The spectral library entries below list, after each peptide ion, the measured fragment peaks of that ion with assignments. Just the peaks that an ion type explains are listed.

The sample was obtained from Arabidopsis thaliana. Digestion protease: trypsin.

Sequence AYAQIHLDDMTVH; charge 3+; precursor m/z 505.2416
156.077=100(y1) 200.105=31(internal-AQ) 207.113=96(a2) 223.155=3(internal-IH-CO) 235.109=23(b2) 242.148=5(internal-QI) 251.151=7(internal-IH) 255.145=16(y2) 356.192=3(y3) 450.246=15(internal-AQIH)
484.218=44(y8++) 487.234=7(y4) 595.781=4(y10-H2O++) 596.283=6(y10-NH3++) 604.791=6(y10++) 631.301=5(y11-H2O++) 640.309=52(y11++) 717.286=11(y6) 830.374=23(y7) 967.427=31(y8)
1080.515=7(y9)
Match probability: 0.99

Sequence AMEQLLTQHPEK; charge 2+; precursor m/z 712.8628
147.112=23(y1) 175.090=39(a2) 199.179=6(internal-LL-CO) 203.085=23(b2) 227.102=9(internal-PE) 227.174=6(internal-LL) 240.098=14(internal-EQ-H2O) 258.108=13(internal-EQ) 258.146=7(y2-H2O) 332.127=11(b3)
367.171=11(internal-TQH) 373.207=61(y3) 460.182=10(b4) 480.257=9(internal-LTQH) 510.268=32(y4) 526.760=7(b9++) 638.333=8(y5) 739.370=77(y6) 852.452=100(y7) 965.533=41(y8)
1076.573=27(y9-NH3) 1093.604=13(y9) 1222.638=32(y10)
Match probability: 0.99

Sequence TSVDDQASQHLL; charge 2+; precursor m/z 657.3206
159.112=15(internal-SV-CO) 161.092=33(a2) 171.076=15(b2-H2O) 187.107=9(internal-SV) 189.087=38(b2) 215.102=8(internal-VD) 223.155=11(internal-HL-CO) 231.062=3(internal-DD) 244.094=2(internal-DQ) 251.151=15(internal-HL)
266.124=2(internal-QH) 270.143=24(b3-H2O) 302.134=3(internal-SVD) 330.131=3(internal-VDD) 335.145=2(internal-SQH-H2O) 353.156=13(internal-SQH) 359.119=9(internal-DDQ) 382.245=34(y3) 385.172=4(b4-H2O) 403.183=9(b4)
424.192=3(internal-ASQH) 430.157=4(internal-DDQA) 466.239=13(internal-SQHL) 493.281=3(y4-NH3) 510.297=3(y4) 518.209=4(b5) 535.221=3(b10++) 597.335=32(y5) 648.311=10(p-H2O++) 668.368=29(y6)
796.427=14(y7) 911.451=37(y8) 1008.467=7(y9-H2O) 1026.482=100(y9) 1125.555=35(y10) 1212.569=4(y11)
Match probability: 0.99

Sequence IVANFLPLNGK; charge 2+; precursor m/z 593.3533
185.165=67(a2) 186.088=10(internal-AN) 213.160=39(b2) 284.197=6(b3) 318.177=15(y3) 325.188=8(internal-PLN) 333.155=22(internal-ANF) 382.209=8(internal-PLNG) 398.240=5(b4) 511.289=19(y5-NH3)
528.315=100(y5) 545.308=8(b5) 641.397=38(y6) 788.466=15(y7) 902.505=19(y8) 956.513=7(y9-NH3) 973.546=66(y9)
Match probability: 0.99